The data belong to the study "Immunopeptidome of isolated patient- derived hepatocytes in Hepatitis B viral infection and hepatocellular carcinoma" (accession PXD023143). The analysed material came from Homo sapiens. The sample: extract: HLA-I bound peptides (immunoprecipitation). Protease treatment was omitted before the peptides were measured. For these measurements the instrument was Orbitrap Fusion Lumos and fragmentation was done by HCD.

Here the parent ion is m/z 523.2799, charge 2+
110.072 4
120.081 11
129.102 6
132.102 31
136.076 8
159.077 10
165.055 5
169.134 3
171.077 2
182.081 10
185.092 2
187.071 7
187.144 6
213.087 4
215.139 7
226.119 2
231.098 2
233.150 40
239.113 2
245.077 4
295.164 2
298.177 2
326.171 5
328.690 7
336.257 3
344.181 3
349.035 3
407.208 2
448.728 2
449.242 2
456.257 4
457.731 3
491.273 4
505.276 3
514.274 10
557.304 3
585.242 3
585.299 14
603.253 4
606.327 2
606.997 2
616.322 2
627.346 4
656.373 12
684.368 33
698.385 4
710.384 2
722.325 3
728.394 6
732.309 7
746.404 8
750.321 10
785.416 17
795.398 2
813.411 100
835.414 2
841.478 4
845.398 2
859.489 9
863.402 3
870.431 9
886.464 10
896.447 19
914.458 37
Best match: DAIREVETL
Match confidence: 99%
Calculated mass: 1044.5451 Da
Explained intensity: 72%
Backbone bonds with an ion: 7 of 8
Protein: Utrophin (UTRN, P46939)
Measured neutral mass: 1044.545 Da
Order not shown by the fragments: D1-A2
Peak annotations:
- y1+, 132.102
- a2+, 159.077
- b2+, 187.071
- int(ET-H2O), 213.087
- y2-H2O+, 215.139
- int(ET), 231.098
- y2+, 233.150
- y3-H2O+, 344.181
- b7++, 407.208
- b8-H2O++, 448.728
- b4+, 456.257
- b8++, 457.731
- parent-H2O++, 514.274
- a5+, 557.304
- b5+, 585.299
- a6+, 656.373
- b6+, 684.368
- y6-H2O+, 728.394
- y6+, 746.404
- a7+, 785.416
- b7-H2O+, 795.398
- b7+, 813.411
- y7-H2O+, 841.478
- y7+, 859.489
- a8+, 886.464
- b8-H2O+, 896.447
- b8+, 914.458